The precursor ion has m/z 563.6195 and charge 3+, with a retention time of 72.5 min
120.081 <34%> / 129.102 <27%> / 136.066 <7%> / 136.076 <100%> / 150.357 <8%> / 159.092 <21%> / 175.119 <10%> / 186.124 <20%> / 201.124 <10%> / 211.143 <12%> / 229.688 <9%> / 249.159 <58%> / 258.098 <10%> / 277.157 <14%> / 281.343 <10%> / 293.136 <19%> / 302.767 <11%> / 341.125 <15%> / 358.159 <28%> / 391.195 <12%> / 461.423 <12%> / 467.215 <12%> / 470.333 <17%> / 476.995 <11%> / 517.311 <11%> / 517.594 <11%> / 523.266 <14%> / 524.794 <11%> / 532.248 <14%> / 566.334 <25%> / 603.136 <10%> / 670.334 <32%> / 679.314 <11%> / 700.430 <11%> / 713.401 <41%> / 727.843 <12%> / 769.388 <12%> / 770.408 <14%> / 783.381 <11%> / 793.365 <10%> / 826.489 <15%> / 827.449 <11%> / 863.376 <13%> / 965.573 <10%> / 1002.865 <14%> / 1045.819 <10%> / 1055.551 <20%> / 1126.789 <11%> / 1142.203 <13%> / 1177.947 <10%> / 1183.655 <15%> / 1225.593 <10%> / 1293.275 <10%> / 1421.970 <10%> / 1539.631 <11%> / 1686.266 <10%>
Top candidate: YLNGWDNIFSFGKK
Est. probability: 0.90
Alternatives: none
Elemental formula: C81H113N19O21
Monoisotopic mass: 1687.8358 Da
Explained intensity: 41%
Backbone bonds with an ion: 6 of 13
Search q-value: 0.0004
From protein: Sterol 26-hydroxylase, mitochondrial (Cyp27a1, Q9DBG1)
Residues: 273-286
Protein's organism: Mus musculus
Observed mass: 1687.837 Da
Labelled peaks:
120.08 imm F
129.10 y(1)-H2O+
136.08 imm Y
159.09 imm W
249.16 a(2)+
277.16 b(2)+
391.20 b(3)+
566.33 y(5)+
713.40 y(6)+
826.49 y(7)+
863.38 b(7)+
1055.55 y(9)+

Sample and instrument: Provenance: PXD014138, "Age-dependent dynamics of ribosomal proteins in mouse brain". The sample was taken from Mus musculus. Proteolytic enzyme: trypsin. What were the spectra measured on? Orbitrap Fusion.